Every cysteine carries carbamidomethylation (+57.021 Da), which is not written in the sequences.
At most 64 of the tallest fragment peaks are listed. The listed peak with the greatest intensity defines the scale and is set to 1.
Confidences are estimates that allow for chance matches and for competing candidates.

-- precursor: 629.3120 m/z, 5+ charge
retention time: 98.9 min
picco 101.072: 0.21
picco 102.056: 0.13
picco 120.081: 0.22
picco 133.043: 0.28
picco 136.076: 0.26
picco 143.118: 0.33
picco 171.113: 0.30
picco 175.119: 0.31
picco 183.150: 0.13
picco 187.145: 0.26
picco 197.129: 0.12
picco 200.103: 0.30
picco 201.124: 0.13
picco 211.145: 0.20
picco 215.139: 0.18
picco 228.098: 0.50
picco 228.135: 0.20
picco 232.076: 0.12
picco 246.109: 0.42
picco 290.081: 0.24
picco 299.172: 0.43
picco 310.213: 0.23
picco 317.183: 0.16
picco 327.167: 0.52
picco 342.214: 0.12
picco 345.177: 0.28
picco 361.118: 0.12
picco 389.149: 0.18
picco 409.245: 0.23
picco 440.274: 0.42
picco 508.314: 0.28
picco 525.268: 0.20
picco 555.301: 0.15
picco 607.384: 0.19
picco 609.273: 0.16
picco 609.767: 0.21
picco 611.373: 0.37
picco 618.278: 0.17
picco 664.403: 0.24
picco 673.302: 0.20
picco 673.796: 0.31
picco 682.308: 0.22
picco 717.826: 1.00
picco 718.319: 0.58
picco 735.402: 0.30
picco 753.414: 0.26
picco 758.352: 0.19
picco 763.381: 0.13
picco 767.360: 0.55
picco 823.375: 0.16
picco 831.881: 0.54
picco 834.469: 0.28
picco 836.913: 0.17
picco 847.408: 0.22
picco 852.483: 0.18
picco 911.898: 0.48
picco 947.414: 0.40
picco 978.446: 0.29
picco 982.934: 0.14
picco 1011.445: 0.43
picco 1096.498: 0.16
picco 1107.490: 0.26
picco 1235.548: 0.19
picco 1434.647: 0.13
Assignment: SGTVPTPLVVGLGAACEVAQQEMEYDHKR
How sure: very strong, 99%
Runners-up: n/a
Modified residues: only the fixed ones
Precursor error: +0.4 ppm
Bonds covered: 20 of 28
Source protein: Cysteine desulfurase (NFS1, Q9Y697)
Location: 293-321
Observed mass: 3141.524 Da
Order not fixed by the main ion series: S1-T3, P5-L8, G11-L12, E24-Y25, H27-K28
Annotated peaks: 175.119 -> y1 | 440.274 -> y3 | 555.301 -> y4 | 847.408 -> y6 | 978.446 -> y7 | 1107.490 -> y8 | 1235.548 -> y9 | 618.278 -> y9^2+ | 682.308 -> y10^2+ | 1434.647 -> y11 | 717.826 -> y11^2+ | 767.360 -> y12^2+ | 831.881 -> y13^2+ | 911.898 -> y14^2+ | 947.414 -> y15^2+ | 982.934 -> y16^2+ | 1011.445 -> y17^2+ | 1096.498 -> y19^2+ | 246.109 -> b3 | 345.177 -> b4 | 753.414 -> b8 | 852.483 -> b9 | 609.273 -> y9-H2O^2+ | 609.767 -> y9-NH3^2+ | 673.302 -> y10-H2O^2+ | 673.796 -> y10-NH3^2+ | 758.352 -> y12-H2O^2+ | 823.375 -> y13-NH3^2+ | 228.098 -> b3-H2O | 327.167 -> b4-H2O | 525.268 -> b6-H2O | 735.402 -> b8-H2O | 834.469 -> b9-H2O | 317.183 -> a4 | 143.118 -> internal GL-CO | 171.113 -> internal GL | 183.150 -> internal PL-CO | 197.129 -> internal VP | 200.103 -> internal AQ | 201.124 -> internal TV | 211.145 -> internal PL | 228.135 -> internal GLG | 232.076 -> internal AC | 290.081 -> internal CE | 299.172 -> internal VAQ | 310.213 -> internal PLV | 361.118 -> internal ACE | 389.149 -> internal CEV | 409.245 -> internal PTPL | 508.314 -> internal PTPLV | 607.384 -> internal PTPLVV | 101.072 -> imm Q | 102.056 -> imm E | 133.043 -> imm C(cam) | 136.076 -> imm Y

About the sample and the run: Species of origin: Homo sapiens. The sample: material: kidney tissue; method: LC-MS/MS, Q Exactive HF. The proteins were cleaved with trypsin. Fragmentation type: HCD.